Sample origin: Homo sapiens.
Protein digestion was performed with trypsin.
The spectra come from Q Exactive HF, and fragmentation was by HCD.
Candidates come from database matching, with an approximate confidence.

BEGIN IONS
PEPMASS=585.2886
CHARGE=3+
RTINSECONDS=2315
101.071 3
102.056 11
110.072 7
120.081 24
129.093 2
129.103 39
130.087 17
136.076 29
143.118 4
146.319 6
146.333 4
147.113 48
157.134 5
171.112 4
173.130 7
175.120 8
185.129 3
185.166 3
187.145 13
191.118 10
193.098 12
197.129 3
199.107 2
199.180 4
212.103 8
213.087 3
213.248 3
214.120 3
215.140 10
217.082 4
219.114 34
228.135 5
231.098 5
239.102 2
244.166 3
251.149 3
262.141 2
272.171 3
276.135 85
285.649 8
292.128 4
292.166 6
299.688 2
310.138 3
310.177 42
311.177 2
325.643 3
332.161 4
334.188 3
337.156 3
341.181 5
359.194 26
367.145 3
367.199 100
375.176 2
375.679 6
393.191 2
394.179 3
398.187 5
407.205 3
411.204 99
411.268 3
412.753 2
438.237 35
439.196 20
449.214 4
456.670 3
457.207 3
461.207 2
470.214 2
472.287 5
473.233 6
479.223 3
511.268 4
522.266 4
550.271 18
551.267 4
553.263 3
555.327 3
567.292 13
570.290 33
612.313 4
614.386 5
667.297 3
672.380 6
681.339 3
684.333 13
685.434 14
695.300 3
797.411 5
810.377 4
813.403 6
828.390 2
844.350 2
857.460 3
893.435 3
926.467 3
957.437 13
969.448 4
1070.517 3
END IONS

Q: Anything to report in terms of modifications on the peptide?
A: Yes. Modification entry: oxidation on M2.

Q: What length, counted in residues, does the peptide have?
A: Number of residues: 15.

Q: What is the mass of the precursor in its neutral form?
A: Multiplying (m/z − 1.00728) by 3 gives a neutral mass of 1752.844 Da.

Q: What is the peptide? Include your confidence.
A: LM(+15.99)HLTSEELNPNPDK, probability 0.99

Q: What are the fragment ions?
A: 147.113 is y1; 262.141 is y2; 359.194 is y3; 473.233 is y4; 570.290 is y5; 285.649 is y5^2+; 684.333 is y6; 797.411 is y7; 926.467 is y8; 398.187 is b3; 511.268 is b4; 612.313 is b5; 828.390 is b7; 957.437 is b8; 479.223 is b8^2+; 1070.517 is b9; 129.103 is y1-H2O; 130.087 is y1-NH3; 341.181 is y3-H2O; 553.263 is y5-NH3; 667.297 is y6-NH3; 197.129 is b2-CH4SO; 334.188 is b3-CH4SO; 681.339 is b6-H2O; 810.377 is b7-H2O; 893.435 is b8-CH4SO; 470.214 is b8-H2O^2+; 102.056 is imm E; 110.072 is imm H